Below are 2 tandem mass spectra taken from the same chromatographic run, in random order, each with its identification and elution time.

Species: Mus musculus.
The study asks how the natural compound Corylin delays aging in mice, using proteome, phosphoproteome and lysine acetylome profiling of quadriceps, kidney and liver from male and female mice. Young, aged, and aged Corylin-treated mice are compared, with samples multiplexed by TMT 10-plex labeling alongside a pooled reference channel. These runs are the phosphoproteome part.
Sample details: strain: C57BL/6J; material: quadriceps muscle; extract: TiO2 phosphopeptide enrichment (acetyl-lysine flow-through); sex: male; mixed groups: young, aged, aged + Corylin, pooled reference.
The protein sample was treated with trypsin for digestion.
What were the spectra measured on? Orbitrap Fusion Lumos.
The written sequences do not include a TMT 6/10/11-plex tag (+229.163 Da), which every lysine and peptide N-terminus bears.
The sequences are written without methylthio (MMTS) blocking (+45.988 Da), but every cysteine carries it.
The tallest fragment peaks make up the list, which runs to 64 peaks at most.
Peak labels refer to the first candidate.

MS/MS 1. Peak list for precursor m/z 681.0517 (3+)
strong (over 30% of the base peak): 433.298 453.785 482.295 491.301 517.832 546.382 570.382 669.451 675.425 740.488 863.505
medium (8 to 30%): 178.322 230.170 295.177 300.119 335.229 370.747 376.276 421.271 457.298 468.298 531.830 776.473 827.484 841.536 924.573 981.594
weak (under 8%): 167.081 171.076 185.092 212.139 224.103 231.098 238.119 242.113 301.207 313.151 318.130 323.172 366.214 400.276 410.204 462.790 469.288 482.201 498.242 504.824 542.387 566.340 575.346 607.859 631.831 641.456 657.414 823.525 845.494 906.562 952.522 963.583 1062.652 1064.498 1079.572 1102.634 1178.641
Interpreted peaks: 230.170 -> cleaved tag | 231.098 -> int. TE | 300.119 -> int. STE-18 | 301.207 -> b1 | 318.130 -> int. STE | 376.276 -> y1 | 400.276 -> b2 | 433.298 -> y2 | 457.298 -> b3 | 542.387 -> a4 | 546.382 -> y3 | 570.382 -> b4 | 641.456 -> a5 | 657.414 -> y4-18 | 669.451 -> b5 | 675.425 -> y4 | 740.488 -> b6 | 776.473 -> y5 | 823.525 -> b7-18 | 841.536 -> b7 | 845.494 -> y6-18 | 863.505 -> y6 | 924.573 -> b8-98 | 981.594 -> b9-98 | 1079.572 -> b9 | 1102.634 -> y9-98 | 1178.641 -> b10
Sequence: AVGIVATT(ph)GVSTEIGK, 99%
Eluted at 58.0 min

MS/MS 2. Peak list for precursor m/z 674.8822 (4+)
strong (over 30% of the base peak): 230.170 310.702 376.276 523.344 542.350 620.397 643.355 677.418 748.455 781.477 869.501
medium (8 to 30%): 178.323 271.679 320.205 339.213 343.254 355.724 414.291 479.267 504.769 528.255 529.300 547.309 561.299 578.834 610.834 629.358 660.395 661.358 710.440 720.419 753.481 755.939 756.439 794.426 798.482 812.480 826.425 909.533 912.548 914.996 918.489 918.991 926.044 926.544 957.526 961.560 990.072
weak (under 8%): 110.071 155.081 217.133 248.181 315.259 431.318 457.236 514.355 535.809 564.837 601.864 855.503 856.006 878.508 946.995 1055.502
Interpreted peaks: 155.081 -> int. GP | 230.170 -> cleaved tag | 310.702 -> y3(2+) | 315.259 -> a1 | 339.213 -> y4(2+) | 343.254 -> b1 | 376.276 -> y1 | 414.291 -> b2 | 514.355 -> a3 | 523.344 -> y2 | 542.350 -> b3 | 601.864 -> b10(2+) | 620.397 -> y3 | 660.395 -> y4-17 | 677.418 -> y4 | 710.440 -> b5 | 720.419 -> b13-98(2+) | 748.455 -> y5 | 753.481 -> a6 | 755.939 -> b14-98(2+) | 756.439 -> b14-98(2+) M+1 | 781.477 -> b6 | 812.480 -> b15-98(2+) | 869.501 -> b16-98(2+) | 909.533 -> y16-98(2+) | 918.489 -> b16(2+) | 918.991 -> b16(2+) M+1 | 926.044 -> b17-98(2+) | 926.544 -> b17-98(2+) M+1 | 961.560 -> b18-98(2+) | 990.072 -> b19-98(2+)
Sequence: IAQPAAPPARPAS(ph)ALNLAGPFK, 99%
Eluted at 65.9 min